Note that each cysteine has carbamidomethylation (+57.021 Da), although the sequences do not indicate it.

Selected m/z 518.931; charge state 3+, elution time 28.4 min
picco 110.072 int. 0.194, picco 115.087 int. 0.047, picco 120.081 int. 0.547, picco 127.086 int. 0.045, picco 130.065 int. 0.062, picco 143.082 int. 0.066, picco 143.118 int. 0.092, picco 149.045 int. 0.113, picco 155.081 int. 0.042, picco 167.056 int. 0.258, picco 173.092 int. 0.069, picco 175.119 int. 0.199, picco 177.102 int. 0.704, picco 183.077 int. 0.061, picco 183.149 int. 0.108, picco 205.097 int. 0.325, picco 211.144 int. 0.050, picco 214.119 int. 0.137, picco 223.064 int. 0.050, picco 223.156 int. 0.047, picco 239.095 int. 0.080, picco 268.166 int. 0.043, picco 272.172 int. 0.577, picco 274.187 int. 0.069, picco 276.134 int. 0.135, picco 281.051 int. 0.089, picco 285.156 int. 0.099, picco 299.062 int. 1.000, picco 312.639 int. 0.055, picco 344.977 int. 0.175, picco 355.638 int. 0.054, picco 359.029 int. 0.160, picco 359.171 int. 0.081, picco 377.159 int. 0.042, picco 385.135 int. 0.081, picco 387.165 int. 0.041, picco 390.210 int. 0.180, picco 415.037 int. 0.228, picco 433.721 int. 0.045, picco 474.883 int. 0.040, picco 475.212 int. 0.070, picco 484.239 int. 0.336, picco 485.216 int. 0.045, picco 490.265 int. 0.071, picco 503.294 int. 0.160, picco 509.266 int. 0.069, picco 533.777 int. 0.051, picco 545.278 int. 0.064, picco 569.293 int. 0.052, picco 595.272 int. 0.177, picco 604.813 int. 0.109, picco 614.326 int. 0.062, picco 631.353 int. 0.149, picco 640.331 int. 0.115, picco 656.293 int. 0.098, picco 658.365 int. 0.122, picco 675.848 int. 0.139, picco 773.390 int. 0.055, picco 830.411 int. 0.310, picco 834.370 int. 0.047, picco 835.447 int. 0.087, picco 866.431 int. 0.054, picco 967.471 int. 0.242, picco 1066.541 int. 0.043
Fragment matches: 175.119 y1 +R; 545.278 y5; 658.365 y6 +L; 773.390 y7 +D; 830.411 y8 +G; 967.471 y9 +H; 484.239 y9^2; 1066.541 y10 +V; 533.777 y10^2; 569.293 y11^2 +A; 604.813 y12^2 +A; 640.331 y13^2 +A; 675.848 y14^2 +A; 205.097 b2 +GF; 276.134 b3 +A; 177.102 a2; 115.087 internal AA-CO; 143.082 internal AA; 214.119 internal AAA; 285.156 internal AAAA; 110.072 imm H; 120.081 imm F
Ranked matches:
- GFAAAAVHGDLGQGQR (99%)
Matched intensity: 44%
Cleavages seen: 11 of 15
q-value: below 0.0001
Species: Frankia alni
Precursor neutral mass: 1553.771 Da
Residues the ladder does not order: G1-F2, G12-Q15
Probable co-eluting peptide: EAGFQISQR, 2+, precursor 518.26. Ions: 390.210 y3; 503.294 y4; 631.353 y5; 835.447 y7

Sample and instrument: The sample material stems from Frankia alni ACN14a. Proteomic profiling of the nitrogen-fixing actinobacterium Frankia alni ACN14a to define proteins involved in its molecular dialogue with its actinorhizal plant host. Experimental condition: strain: ACN14a. Protein digestion was performed with trypsin. Instrument: Q Exactive.